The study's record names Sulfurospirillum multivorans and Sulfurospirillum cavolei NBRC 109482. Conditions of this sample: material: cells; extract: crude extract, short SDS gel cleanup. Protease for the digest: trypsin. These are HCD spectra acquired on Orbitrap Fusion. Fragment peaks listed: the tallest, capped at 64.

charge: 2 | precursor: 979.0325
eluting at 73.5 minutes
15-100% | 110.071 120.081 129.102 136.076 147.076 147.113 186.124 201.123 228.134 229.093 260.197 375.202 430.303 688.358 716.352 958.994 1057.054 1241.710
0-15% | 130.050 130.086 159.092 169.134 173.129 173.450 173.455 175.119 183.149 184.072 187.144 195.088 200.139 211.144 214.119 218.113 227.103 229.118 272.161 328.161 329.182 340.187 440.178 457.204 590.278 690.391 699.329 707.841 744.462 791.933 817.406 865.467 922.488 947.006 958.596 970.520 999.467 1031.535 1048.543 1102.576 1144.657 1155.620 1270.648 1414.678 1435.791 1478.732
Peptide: INFFGHPADTINSIGLLK - 99%
Modified residues: none | Explained intensity: 57% | Cleavages seen: 12 of 17 | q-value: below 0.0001 | Protein's organism: Sulfurospirillum multivorans | Order not shown by the fragments: G5-H6, A8-D9, T10-I11, N12-S13, G15-L16
Peak labels: y_1 147.11, y_2 260.20, y_4 430.30, y_7 744.46, y_9 958.60, y_11 1144.66, y_12 1241.71, y_14 1435.79, y_15 2+ 791.93, y_16 2+ 865.47, y_17 2+ 922.49, b_2 228.13, b_3 375.20, b_6 716.35, b_9 999.47, b_13 1414.68, b_13 2+ 707.84, y_1-H2O 129.10, y_1-NH3 130.09, b_6-NH3 699.33, a_2 200.14, a_6 688.36, precursor-NH3 2+ 970.52, internal SI-CO 173.13, internal GH 195.09, internal SI 201.12, internal TIN 329.18, imm(H) 110.07, imm(F) 120.08